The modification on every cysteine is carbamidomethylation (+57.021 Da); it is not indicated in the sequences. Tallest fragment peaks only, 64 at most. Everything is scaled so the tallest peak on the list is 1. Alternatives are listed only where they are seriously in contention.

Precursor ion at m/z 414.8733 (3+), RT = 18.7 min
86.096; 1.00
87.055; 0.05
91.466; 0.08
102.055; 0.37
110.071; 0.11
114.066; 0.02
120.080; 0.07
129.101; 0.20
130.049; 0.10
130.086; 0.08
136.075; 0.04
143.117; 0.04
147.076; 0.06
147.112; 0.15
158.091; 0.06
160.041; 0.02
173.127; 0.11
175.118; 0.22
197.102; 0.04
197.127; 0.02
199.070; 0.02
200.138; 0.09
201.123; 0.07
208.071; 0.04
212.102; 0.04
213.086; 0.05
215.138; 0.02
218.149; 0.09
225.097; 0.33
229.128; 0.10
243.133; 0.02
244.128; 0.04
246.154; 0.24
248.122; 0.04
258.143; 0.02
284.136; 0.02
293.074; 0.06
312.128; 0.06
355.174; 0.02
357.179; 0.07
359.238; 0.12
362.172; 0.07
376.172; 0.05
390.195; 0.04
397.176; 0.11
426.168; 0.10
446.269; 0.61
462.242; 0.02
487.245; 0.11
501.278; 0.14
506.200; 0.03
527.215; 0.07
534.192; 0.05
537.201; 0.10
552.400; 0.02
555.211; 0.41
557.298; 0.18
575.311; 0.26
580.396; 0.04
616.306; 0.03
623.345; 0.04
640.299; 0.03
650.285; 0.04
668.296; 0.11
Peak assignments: 175.12 = y1+ +R, 246.15 = y2+ +A, 359.24 = y3+ +L, 446.27 = y4+ +S, 575.31 = y5+ +E, 225.10 = b2+ +SH, 312.13 = b3+ +S, 426.17 = b5+ +GG, 555.21 = b6+ +E, 668.30 = b7+ +L, 158.09 = y1-NH3+, 229.13 = y2-NH3+, 557.30 = y5-H2O+, 537.20 = b6-H2O+, 650.29 = b7-H2O+, 197.10 = a2+, 284.14 = a3+, 527.22 = a6+, 640.30 = a7+, 173.13 = int. SL-CO, 201.12 = int. SL, 215.14 = int. EL-CO, 243.13 = int. EL, 86.10 = imm. L/I, 102.06 = imm. E, 110.07 = imm. H
Proposed peptide: SHSGGELESLAR
Est. probability: 99%
Precursor mass error: -1.6 ppm; Cleavages seen: 9 of 11; Protein match: Platelet-derived growth factor subunit B (PDGFB, P01127); Protein positions: 67-78; Residues the ladder does not order: S1-H2

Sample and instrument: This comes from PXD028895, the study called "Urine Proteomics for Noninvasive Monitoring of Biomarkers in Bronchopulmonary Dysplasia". In terms of species, the sample is from Homo sapiens. Conditions of this sample: material: urine; time: within 72 hours of birth; extract: MStern Blotting tryptic digest. Cleaved with trypsin. MS2 spectra: HCD, acquired on Q Exactive.